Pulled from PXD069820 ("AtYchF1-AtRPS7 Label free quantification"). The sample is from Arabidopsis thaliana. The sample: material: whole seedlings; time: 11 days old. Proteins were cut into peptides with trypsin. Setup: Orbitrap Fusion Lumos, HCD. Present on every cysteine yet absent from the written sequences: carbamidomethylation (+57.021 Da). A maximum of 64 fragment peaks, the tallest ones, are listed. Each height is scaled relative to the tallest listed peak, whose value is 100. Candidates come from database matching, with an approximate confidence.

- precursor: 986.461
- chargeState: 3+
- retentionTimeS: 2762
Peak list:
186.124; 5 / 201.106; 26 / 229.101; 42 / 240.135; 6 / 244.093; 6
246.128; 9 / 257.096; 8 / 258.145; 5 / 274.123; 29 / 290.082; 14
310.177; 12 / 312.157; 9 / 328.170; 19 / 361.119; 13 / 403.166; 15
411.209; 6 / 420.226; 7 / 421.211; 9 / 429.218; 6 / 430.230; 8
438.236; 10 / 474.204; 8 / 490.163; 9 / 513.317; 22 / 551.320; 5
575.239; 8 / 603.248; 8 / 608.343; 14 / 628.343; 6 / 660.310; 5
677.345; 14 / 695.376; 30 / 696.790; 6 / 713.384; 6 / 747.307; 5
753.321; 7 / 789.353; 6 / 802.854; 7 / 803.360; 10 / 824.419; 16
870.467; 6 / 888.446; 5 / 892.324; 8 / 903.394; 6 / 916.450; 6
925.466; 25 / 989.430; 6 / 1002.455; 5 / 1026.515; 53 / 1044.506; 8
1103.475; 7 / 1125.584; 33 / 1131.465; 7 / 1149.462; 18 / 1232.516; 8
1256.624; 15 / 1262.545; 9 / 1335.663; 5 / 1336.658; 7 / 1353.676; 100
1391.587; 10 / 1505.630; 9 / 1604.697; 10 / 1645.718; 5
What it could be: {"LCEAECEKELENVPMVTTESGLQYK": "secure"}
Chemical formula: C124H201N31O46S3 | Bonds covered: 20 of 24 | Measured neutral mass: 2956.361 Da
Identified fragments: 310.177 is y2+ +YK; 438.236 is y3+ +Q; 551.320 is y4+ +L; 608.343 is y5+ +G; 695.376 is y6+ +S; 824.419 is y7+ +E; 925.466 is y8+ +T; 1026.515 is y9+ +T; 1125.584 is y10+ +V; 1256.624 is y11+ +M; 1353.676 is y12+ +P; 677.345 is y12++; 274.123 is b2+ +LC; 403.166 is b3+ +E; 474.204 is b4+ +A; 603.248 is b5+ +E; 892.324 is b7+ +CE; 1149.462 is b9+ +KE; 575.239 is b9++; 1262.545 is b10+ +L; 1391.587 is b11+ +E; 1505.630 is b12+ +N; 753.321 is b12++; 1604.697 is b13+ +V; 802.854 is b13++; 420.226 is y3-H2O+; 421.211 is y3-NH3+; 1335.663 is y12-H2O+; 1336.658 is y12-NH3+; 246.128 is a2+; 201.106 is int. PM-CO; 229.101 is int. PM; 240.135 is int. EK-H2O; 244.093 is int. EN; 258.145 is int. EK; 290.082 is int. CE; 328.170 is int. VPM; 361.119 is int. CEA; 429.218 is int. PMVT; 490.163 is int. CEAE; 803.360 is b13++ isotope